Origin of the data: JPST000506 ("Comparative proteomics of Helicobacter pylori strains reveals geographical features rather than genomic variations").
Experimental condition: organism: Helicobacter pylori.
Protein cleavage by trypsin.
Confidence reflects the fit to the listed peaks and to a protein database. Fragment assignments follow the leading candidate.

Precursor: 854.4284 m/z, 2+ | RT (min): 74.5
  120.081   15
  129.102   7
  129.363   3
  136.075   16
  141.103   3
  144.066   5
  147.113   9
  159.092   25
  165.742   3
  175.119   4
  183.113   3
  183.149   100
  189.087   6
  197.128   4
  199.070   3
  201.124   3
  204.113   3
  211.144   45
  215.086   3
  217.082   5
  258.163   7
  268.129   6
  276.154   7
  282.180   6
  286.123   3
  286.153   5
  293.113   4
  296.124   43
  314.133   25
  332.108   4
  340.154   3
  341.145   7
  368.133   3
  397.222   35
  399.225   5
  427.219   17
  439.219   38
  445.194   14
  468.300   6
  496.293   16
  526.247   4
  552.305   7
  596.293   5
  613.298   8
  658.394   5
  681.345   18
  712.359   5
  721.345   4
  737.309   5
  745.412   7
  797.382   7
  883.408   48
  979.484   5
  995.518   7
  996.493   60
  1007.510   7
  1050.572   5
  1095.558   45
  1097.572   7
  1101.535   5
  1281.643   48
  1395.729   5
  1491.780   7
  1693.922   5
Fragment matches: 129.10 = y1-H2O, 136.08 = imm. Y, 147.11 = y1, 159.09 = imm. W, 183.11 = internal LS-H2O, 183.15 = internal PI-CO, 189.09 = a2, 199.07 = b2-H2O, 201.12 = internal LS, 211.14 = internal PI, 217.08 = b2, 258.16 = internal WV-CO, 276.15 = y2, 286.15 = internal WV, 293.11 = internal YE, 296.12 = b3-H2O, 314.13 = b3, 332.11 = internal SDE, 397.22 = internal PIW, 399.23 = a4, 427.22 = b4, 439.22 = y3, 445.19 = internal LSDE, 496.29 = internal PIWV, 552.31 = y4, 613.30 = b5, 681.35 = y5, 712.36 = b6, 883.41 = y7, 996.49 = y8, 1095.56 = y9, 1281.64 = y10, 1491.78 = y12
Likeliest peptide: DTPIWVLSDEIYEK (prob. 0.50); else DTPIWVISDEIYEK (prob. 0.50)
Neutral mass: 1706.842 Da